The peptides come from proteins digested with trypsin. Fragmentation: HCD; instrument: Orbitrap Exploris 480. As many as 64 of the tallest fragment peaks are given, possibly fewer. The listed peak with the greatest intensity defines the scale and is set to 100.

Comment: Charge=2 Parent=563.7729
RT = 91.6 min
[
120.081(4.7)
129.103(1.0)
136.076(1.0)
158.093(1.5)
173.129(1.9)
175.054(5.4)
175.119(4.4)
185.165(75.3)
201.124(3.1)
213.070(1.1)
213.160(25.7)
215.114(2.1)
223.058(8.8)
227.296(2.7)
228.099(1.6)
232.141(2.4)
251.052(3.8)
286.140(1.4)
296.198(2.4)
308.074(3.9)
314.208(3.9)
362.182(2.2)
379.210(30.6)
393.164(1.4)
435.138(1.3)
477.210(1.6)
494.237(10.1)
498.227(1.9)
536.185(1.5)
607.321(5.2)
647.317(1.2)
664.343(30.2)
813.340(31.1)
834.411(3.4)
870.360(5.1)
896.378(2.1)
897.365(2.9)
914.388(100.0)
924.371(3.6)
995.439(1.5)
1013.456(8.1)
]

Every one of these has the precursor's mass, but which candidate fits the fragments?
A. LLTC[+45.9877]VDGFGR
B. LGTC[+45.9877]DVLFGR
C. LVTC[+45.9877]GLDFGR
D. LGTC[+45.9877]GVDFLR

C (LVTC[+45.9877]GLDFGR).

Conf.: 0.99
Ion assignments:
ion	m/z
imm(F)	120.081
y1-NH3	158.093
int VT-CO	173.129
y1	175.119
a2	185.165
int VT	201.124
b2	213.160
y2-NH3	215.114
int TC[+45.9877]-CO	223.058
y2	232.141
int TC[+45.9877]	251.052
int GLD	286.140
b3-H2O	296.198
int TC[+45.9877]G	308.074
b3	314.208
y3-NH3	362.182
y3	379.210
int C[+45.9877]GLD	435.138
y4-NH3	477.210
y4	494.237
y9-H2O²⁺	498.227
y5	607.321
y6-NH3	647.317
y6	664.343
y7	813.340
y8-H2O	896.378
y8-NH3	897.365
y8	914.388
y9-H2O	995.439
y9	1013.456